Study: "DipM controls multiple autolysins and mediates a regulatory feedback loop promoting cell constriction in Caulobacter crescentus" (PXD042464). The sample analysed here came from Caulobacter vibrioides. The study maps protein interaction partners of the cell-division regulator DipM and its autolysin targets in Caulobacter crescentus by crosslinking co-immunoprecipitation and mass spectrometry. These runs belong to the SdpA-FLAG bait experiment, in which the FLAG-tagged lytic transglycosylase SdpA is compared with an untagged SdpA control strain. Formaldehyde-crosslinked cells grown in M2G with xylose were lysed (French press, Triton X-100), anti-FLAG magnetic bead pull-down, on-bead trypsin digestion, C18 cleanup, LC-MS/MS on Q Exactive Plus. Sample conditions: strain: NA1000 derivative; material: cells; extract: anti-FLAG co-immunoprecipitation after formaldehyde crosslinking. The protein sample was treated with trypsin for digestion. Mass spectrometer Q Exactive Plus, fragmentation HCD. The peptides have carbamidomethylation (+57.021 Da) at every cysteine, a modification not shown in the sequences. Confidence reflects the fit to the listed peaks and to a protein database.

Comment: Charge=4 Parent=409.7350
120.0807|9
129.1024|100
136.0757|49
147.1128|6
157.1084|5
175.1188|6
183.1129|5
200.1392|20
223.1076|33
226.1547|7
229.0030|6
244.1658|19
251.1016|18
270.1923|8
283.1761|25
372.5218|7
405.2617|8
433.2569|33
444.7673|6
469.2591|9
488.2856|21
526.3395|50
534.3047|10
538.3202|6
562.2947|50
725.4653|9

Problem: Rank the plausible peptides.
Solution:
1. RLYEVSYAKPGKPK (confidence 99%)

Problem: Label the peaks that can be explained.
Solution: y1 at 147.1128; y2 at 244.1658; y5 at 526.3395; y7 at 725.4653; y8^2+ at 444.7673; y9^2+ at 488.2856; b2 at 270.1923; b3 at 433.2569; b4 at 562.2947; y1-18 at 129.1024; y2-18 at 226.1547; a3 at 405.2617; a4 at 534.3047; internal AK at 200.1392; internal SY-28 at 223.1076; internal SY at 251.1016; internal KPG at 283.1761; imm(Y) at 136.0757